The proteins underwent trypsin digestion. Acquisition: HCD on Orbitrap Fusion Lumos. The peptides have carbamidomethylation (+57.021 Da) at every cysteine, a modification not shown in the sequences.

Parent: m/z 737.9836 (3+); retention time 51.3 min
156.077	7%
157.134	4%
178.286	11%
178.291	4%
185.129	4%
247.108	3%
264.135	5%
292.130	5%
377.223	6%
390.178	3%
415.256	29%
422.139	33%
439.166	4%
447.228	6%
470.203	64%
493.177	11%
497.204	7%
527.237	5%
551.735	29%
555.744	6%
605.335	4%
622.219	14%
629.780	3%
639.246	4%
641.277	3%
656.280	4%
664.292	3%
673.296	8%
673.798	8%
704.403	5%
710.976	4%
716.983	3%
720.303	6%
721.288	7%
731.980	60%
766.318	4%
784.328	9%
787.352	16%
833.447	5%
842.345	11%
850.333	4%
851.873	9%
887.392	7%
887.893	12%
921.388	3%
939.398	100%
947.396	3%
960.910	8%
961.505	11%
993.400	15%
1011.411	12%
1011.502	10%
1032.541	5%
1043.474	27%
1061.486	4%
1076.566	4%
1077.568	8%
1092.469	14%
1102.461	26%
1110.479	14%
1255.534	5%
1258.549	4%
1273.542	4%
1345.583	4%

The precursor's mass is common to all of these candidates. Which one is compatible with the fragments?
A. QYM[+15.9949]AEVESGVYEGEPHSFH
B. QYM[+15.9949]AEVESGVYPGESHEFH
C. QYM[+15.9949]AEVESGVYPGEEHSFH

C, sequence QYM[+15.9949]AEVESGVYPGEEHSFH.

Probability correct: 0.99
Annotation:
939.398,y8
470.203,y8 2+
731.980,precursor-H2O 3+
422.139,b3-NH3
551.735,y9 2+
1102.461,y9
787.352,y14 2+
993.400,b9-H2O
1092.469,b10-H2O
622.219,b5-NH3
1110.479,b10
1011.411,b9
887.893,y16 2+ isotope
493.177,b4-NH3
842.345,y7
851.873,y15 2+
673.798,y12 2+ isotope
673.296,y12 2+
960.910,y17 2+
887.392,y16 2+
156.077,y1
721.288,b6-NH3
720.303,b6-H2O
264.135,a2
292.130,b2
1255.534,b11-H2O
527.237,y4
1273.542,b11
439.166,b3
639.246,b5
656.280,y5
1345.583,y12
1258.549,y11
850.333,b7-NH3
390.178,y3
629.780,y11 2+
664.292,y12-H2O 2+
921.388,y8-H2O